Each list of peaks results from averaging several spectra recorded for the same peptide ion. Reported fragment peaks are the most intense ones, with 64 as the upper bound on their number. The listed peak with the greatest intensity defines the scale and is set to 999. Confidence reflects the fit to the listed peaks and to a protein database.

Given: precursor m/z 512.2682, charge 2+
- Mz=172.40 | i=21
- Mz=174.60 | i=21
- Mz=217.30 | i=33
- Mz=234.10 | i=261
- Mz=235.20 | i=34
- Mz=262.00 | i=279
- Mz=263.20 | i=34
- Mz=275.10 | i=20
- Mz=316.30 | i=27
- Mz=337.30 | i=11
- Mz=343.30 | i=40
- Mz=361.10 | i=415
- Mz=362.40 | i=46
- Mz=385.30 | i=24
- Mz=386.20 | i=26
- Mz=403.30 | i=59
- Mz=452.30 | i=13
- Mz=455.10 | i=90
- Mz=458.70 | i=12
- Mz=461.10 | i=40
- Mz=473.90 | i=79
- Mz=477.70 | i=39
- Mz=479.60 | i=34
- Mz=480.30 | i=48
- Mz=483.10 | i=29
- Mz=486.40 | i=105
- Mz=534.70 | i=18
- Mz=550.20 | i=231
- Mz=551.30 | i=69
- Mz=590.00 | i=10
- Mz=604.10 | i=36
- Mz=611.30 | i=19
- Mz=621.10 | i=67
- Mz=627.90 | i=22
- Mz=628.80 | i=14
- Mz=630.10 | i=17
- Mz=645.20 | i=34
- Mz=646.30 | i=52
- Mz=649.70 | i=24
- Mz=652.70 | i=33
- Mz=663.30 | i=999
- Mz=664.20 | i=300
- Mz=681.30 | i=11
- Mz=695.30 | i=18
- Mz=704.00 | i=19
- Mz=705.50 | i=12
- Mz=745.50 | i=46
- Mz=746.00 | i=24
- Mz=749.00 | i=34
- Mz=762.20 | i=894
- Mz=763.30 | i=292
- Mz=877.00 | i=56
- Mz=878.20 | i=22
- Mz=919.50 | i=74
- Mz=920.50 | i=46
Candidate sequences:
- NFVLM[Oxidation]QQK: almost certain
Modifications: oxidation on M5; Theoretical neutral mass: 1022.5219 Da; Protein match: UPF0716 protein FxsA (fxsA, P37147); Residues: 54-61
Peak annotations:
275.10: y2
403.30: y3
550.20: y4
663.30: y5
762.20: y6
455.10: y7^2
262.00: b2
361.10: b3
621.10: b5
645.20: y5-H2O
646.30: y5-NH3
604.10: b5-NH3
234.10: a2
551.30: y4 13C
664.20: y5 13C
763.30: y6 13C

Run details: Sample source (organism): Escherichia coli. Acquired with CID fragmentation. Fragment m/z values are accurate only to about 0.5.